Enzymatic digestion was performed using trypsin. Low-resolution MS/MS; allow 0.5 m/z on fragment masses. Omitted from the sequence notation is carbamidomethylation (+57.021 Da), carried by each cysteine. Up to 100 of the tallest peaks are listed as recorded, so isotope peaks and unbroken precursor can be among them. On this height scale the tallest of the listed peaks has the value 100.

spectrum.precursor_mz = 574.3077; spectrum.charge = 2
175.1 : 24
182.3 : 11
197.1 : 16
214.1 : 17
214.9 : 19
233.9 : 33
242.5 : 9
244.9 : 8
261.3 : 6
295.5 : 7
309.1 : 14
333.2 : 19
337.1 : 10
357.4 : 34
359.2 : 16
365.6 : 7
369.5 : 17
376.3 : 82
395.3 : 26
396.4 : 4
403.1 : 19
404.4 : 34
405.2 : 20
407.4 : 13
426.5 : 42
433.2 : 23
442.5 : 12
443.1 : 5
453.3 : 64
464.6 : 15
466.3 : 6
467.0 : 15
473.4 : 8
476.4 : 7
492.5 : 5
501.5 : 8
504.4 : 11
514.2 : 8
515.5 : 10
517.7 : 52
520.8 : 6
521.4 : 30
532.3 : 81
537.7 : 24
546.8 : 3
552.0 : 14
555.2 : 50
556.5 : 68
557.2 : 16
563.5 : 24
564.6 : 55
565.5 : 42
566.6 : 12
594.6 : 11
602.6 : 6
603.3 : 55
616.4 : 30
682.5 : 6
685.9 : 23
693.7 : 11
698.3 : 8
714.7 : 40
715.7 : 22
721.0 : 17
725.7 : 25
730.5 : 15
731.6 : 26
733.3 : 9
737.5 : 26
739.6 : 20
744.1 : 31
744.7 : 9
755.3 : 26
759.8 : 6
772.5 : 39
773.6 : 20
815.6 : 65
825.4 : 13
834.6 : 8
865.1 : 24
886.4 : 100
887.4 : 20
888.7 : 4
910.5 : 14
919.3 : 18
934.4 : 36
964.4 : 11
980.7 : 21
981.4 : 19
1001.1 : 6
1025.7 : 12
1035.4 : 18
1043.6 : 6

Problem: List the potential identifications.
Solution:
#1 NFAAVLVGDNK (99%)

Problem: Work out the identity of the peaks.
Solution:
886.4 y9
376.3 y3
532.3 y5
815.6 y8
517.7 y10 2+
772.5 b8
404.4 b4
233.9 a2
616.4 b6
433.2 y4
773.6 b8 M+1
333.2 b3
359.2 y3-NH3
698.3 b7-NH3
514.2 y5-H2O
261.3 y2

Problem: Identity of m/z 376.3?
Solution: m/z 376.3 is y3: the last 3 residues (DNK), charge 1+.

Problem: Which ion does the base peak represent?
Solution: The ion at m/z 886.4 is y9, corresponding to the last 9 residues (AAVLVGDNK), charge 1+.